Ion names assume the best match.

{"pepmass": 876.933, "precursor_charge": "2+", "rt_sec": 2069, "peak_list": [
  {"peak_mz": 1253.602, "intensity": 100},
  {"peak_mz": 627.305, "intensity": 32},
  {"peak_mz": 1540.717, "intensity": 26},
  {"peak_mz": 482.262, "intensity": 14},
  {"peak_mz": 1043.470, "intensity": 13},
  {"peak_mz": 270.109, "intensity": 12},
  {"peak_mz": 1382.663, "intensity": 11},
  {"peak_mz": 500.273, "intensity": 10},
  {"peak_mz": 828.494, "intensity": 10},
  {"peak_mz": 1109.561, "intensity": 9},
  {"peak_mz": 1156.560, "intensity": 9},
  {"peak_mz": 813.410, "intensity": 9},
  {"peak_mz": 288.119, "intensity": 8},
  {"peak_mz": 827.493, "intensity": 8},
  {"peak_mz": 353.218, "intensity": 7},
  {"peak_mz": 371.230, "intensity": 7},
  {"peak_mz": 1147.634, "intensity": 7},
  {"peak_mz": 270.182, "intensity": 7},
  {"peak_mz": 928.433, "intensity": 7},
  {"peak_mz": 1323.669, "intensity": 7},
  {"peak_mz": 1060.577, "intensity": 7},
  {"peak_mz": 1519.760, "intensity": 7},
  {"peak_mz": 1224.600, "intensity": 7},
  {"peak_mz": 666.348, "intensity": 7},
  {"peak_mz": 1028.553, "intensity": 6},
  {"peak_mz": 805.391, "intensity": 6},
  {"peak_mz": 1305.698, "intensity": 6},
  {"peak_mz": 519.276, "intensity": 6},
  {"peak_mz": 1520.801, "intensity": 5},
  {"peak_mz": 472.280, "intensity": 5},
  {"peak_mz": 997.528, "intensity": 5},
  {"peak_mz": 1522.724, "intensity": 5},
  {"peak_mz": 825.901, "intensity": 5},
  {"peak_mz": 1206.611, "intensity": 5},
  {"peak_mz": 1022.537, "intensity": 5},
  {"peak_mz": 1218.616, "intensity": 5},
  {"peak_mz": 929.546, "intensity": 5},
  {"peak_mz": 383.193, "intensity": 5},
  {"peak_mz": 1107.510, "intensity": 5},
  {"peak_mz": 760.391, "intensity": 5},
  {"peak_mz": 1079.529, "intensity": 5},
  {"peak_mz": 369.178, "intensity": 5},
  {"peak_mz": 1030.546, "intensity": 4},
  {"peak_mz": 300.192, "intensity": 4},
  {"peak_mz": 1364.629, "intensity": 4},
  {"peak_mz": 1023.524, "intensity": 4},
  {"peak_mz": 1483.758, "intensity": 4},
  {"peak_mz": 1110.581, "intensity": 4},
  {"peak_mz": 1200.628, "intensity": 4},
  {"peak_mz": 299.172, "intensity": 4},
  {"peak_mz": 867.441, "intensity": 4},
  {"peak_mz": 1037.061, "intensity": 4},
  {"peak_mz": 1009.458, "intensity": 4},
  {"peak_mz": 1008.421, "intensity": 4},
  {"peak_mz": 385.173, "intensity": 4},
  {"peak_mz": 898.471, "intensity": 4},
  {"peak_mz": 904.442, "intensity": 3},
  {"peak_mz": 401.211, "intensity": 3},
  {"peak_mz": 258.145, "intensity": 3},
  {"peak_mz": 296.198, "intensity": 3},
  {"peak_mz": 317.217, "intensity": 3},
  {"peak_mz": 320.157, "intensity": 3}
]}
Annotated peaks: 317.217 is y3 +AVK | 519.276 is y5 +SD | 666.348 is y6 +F | 813.410 is y7 +F | 928.433 is y8 +D | 1043.470 is y9 +D | 1156.560 is y10 +L | 1253.602 is y11 +P | 627.305 is y11(2+) | 1382.663 is y12 +E | 1540.717 is y14 +GT | 270.182 is b3 +LVG | 371.230 is b4 +T | 500.273 is b5 +E | 300.192 is y3-NH3 | 1364.629 is y12-H2O | 1522.724 is y14-H2O | 353.218 is b4-H2O | 482.262 is b5-H2O | 472.280 is a5 | 258.145 is internal VGT | 270.109 is internal GTE-H2O | 288.119 is internal GTE | 385.173 is internal GTEP
Plausible peptides:
- LVGTEPLDDFFSDAVK - very likely, 90%
Modifications: none
Chemical formula: C80H121N17O27
From protein: FHA domain protein (MXAN_4005, Q1D588)
Location: 287-302
Protein's organism: Myxococcus xanthus
Residues the ladder does not order: L1-V2, S12-D13, A14-K16

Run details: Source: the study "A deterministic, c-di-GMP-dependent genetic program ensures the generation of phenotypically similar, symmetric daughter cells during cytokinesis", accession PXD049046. Sample source (organism): Myxococcus xanthus. Conditions of this sample: material: cells; treatment: biotin 100 µM and cephalexin 35 µg/ml; time: 4 h; medium: 1% CTT liquid medium; extract: streptavidin enrichment of biotinylated proteins, on-bead tryptic digest. Proteolytic enzyme: trypsin. Spectra from Orbitrap Exploris 480, fragmentation method HCD.